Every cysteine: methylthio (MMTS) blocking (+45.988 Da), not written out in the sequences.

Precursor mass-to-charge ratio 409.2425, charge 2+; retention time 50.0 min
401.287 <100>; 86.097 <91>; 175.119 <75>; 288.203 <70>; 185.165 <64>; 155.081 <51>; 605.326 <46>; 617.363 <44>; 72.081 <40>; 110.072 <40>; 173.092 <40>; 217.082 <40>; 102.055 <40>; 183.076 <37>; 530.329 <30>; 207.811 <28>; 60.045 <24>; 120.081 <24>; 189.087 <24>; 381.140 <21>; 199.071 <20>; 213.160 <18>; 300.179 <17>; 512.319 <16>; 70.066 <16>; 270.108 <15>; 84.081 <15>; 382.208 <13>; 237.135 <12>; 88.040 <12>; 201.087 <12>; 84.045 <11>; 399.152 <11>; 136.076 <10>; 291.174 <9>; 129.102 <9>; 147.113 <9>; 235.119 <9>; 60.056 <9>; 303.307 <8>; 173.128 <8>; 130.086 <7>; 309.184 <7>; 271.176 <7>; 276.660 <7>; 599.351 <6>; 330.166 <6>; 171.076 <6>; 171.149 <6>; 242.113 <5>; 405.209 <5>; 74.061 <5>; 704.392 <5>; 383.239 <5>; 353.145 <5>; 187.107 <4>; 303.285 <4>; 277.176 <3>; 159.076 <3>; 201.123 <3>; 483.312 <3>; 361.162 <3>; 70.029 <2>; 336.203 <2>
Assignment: TVSELLR
Confidence: tentative
Next best: TVSEILR (tentative)
Explained peaks under the best match: {"60.045": "S immonium", "72.081": "V immonium", "74.061": "a_1", "84.045": "E-H2O immonium", "86.097": "L/I immonium", "102.055": "E immonium", "173.128": "a_2", "175.119": "y_1", "201.123": "b_2", "271.176": "y_2-NH3", "288.203": "y_2", "300.179": "y_5-H2O(2+)", "309.184": "y_5(2+)", "330.166": "int. SEL", "401.287": "y_3", "512.319": "y_4-H2O", "530.329": "y_4", "599.351": "y_5-H2O", "617.363": "y_5"}

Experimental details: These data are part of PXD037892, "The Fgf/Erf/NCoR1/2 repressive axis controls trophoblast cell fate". The sample derives from Mus musculus. Sample conditions: strain: TSGFP trophoblast stem cell line; material: trophoblast stem cells; genotype: Tbl1x-3xFlag overexpression; treatment: PD0325901; dose: 3 µM; extract: anti-FLAG co-immunoprecipitation of nuclear extract, on-bead digest; method: Q Exactive HF. Cleavage enzyme: trypsin. For these spectra the fragmentation method was HCD.